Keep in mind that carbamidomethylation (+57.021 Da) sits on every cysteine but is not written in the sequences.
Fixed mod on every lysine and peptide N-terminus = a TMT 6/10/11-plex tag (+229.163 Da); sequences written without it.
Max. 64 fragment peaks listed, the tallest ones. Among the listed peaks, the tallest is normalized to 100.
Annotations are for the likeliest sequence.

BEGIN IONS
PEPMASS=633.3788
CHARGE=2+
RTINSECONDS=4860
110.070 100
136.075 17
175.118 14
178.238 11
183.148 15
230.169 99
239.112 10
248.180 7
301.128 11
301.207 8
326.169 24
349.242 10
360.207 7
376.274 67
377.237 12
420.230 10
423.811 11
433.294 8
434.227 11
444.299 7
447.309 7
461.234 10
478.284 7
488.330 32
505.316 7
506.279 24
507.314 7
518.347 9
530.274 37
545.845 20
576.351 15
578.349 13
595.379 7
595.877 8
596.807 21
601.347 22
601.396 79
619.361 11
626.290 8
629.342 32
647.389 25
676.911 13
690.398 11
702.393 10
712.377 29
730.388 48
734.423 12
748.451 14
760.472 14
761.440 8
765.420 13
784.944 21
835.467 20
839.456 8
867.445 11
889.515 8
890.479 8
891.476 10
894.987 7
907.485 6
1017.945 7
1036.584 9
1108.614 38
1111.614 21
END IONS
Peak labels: 376.274 y1 +K | 505.316 y2 +E | 576.351 y3 +A | 647.389 y4 +A | 760.472 y5 +I | 889.515 y6 +E | 377.237 b1 +F | 506.279 b2 +E | 619.361 b3 +I | 690.398 b4 +A | 761.440 b5 +A | 890.479 b6 +E | 601.347 b3-H2O | 349.242 a1 | 478.284 a2 | 230.169 tag ion
First choice: FEIAAEK
Assignment confidence: high
Mods: only the fixed ones
Intensity explained: 29%
Protein: Fibronectin type-III domain-containing protein (PHYHIPL, A0ABI7XZC2)
Protein positions: 252-258
Taxon: Felis catus
Precursor neutral mass: 1264.743 Da
Order taken from the database: none

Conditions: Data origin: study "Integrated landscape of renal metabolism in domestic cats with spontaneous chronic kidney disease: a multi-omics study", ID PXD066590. Source species: Felis catus. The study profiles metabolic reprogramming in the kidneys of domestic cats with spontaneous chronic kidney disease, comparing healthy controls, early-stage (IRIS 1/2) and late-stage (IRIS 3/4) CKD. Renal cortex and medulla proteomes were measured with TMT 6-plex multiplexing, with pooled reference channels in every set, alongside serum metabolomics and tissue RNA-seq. Protease: trypsin. Run on Orbitrap Fusion Lumos.